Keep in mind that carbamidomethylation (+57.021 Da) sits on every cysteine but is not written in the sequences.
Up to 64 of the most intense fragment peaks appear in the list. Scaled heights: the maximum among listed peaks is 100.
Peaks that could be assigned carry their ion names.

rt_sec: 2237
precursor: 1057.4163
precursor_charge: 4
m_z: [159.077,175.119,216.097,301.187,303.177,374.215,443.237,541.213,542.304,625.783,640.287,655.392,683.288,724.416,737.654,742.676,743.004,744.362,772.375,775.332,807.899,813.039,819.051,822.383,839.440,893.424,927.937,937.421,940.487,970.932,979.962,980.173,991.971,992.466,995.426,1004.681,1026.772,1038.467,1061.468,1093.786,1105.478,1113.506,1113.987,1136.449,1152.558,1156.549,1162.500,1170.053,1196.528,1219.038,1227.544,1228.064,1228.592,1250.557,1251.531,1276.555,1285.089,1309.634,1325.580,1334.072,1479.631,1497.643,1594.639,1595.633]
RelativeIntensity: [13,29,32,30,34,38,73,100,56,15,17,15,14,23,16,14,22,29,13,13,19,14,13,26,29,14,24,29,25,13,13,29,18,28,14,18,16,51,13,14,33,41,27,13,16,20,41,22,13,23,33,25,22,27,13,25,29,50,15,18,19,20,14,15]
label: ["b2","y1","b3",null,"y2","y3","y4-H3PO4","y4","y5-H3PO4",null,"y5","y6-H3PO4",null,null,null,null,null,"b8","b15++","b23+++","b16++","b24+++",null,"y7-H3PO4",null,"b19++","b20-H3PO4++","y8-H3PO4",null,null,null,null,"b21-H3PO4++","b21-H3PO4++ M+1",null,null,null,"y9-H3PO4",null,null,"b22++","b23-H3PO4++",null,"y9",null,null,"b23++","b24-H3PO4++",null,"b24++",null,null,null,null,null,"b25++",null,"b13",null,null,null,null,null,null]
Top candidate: TGGIGDSRPPSFHPHAGGGS(ph)QENLDNDT(ph)ETDS(ph)LVS(ph)AQR, probability 95%
Mods: phosphorylation on S20, phosphorylation on T28, phosphorylation on S32 and phosphorylation on S35; Mass error: -2.2 ppm; Backbone bonds with an ion: 17 of 37; Neutral mass: 4225.636 Da

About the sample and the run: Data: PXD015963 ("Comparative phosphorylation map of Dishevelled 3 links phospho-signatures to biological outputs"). The specimen is from Homo sapiens. Recorded for this sample: strain: HEK293T; material: cells, anti-FLAG immunoprecipitate (DVL3 gel band); genotype: FLAG-DVL3 overexpression; treatment: RIPK4 co-expression; extract: TiO2 phosphopeptide enrichment. The protein sample was treated with trypsin for digestion. MS2 spectra: HCD, acquired on LTQ Orbitrap Elite.